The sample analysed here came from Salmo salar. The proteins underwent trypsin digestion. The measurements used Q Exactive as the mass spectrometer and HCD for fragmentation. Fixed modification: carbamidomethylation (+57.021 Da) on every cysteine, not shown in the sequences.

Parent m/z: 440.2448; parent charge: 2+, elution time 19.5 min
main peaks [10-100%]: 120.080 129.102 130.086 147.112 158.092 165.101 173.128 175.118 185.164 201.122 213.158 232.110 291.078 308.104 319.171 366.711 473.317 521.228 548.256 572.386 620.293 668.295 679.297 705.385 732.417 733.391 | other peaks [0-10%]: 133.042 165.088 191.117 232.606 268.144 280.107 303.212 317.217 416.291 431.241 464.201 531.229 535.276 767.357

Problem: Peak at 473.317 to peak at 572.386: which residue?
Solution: gap=99.069; residue=valine (V); residue mass=99.068

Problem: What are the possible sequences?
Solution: {"FCVGLKR": 0.99}

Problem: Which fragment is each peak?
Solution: 175.118 = y1 | 303.212 = y2 | 416.291 = y3 | 473.317 = y4 | 572.386 = y5 | 732.417 = y6 | 366.711 = y6²⁺ | 308.104 = b2 | 158.092 = y1-NH3 | 280.107 = a2 | 431.241 = p-H2O²⁺ | 120.080 = Imm-F | 133.042 = Imm-C(cam)

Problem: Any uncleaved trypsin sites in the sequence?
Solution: 1, C-terminal to K6.

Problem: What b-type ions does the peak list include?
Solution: b2.

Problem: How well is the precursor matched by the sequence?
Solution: Compared with the calculated m/z (440.2471), the error amounts to -5.2 ppm.